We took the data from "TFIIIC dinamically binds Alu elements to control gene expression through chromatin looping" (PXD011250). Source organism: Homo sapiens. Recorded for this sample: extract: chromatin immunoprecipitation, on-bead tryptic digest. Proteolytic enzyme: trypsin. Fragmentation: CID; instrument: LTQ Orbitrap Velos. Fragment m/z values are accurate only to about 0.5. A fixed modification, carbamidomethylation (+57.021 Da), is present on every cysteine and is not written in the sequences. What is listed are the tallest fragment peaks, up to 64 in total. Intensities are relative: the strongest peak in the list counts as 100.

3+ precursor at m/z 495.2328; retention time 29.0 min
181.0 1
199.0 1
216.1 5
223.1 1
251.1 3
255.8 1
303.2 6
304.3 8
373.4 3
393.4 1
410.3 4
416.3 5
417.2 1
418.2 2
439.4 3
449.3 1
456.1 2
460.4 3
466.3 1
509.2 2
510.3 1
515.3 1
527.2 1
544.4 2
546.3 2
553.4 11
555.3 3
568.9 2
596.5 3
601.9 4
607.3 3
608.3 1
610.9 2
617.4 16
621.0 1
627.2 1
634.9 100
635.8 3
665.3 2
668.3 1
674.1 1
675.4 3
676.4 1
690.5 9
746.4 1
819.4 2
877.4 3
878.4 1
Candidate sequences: {"SQYEVMAEQN[Deamidated]RK": "likely", "SQYEVMAEQ[Deamidated]NRK": "unlikely"}
Organism: Homo sapiens
Observed mass: 1482.677 Da
Annotated peaks (first sequence):
ion	m/z
b2	216.1
y2	303.2
y7++	439.4
y9++	553.4
b5	607.3
b5 isotope	608.3
y10++	634.9
y5	675.4
y5 isotope	676.4
y6	746.4
y7	877.4
y7 isotope	878.4